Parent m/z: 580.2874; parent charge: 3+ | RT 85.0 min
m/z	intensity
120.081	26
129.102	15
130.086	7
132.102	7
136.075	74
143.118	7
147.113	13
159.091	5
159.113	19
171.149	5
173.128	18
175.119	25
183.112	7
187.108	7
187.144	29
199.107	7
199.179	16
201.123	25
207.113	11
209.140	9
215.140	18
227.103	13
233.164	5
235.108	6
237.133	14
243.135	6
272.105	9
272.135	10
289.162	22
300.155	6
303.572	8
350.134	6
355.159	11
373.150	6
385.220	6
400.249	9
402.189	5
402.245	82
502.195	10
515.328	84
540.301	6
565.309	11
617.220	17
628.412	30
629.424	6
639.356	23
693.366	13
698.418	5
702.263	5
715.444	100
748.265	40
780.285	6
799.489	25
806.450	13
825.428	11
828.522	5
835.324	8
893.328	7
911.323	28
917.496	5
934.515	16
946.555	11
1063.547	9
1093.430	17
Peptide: MPC(pam)TEDYLSLILNR (confidence 0.99)
PTMs: propionamide on C3
Formula: C75H123N19O24S2
Calculated monoisotopic mass: 1737.8430 Da
Precursor error: -1.5 ppm
Protein match: Albumin (ALB, P02769)
Position in protein: 469-482
Observed mass: 1737.840 Da
Interpreted peaks: 175.119 = y1 +R; 289.162 = y2 +N; 402.245 = y3 +L; 515.328 = y4 +I; 628.412 = y5 +L; 715.444 = y6 +S; 828.522 = y7 +L; 748.265 = b6; 911.323 = b7 +Y; 272.135 = y2-NH3; 385.220 = y3-NH3; 698.418 = y6-NH3; 1093.430 = b9-H2O; 173.128 = int. LS-CO; 183.112 = int. LS-H2O; 201.123 = int. LS; 272.105 = int. PC(pam); 373.150 = int. PC(pam)T; 502.195 = int. PC(pam)TE; 617.220 = int. PC(pam)TED; 780.285 = int. PC(pam)TEDY; 136.075 = imm(Y)

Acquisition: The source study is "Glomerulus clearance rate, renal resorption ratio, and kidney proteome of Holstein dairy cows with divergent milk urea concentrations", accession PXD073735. The specimen is from Bos taurus. Digest: trypsin. The measurements were made on Q Exactive HF.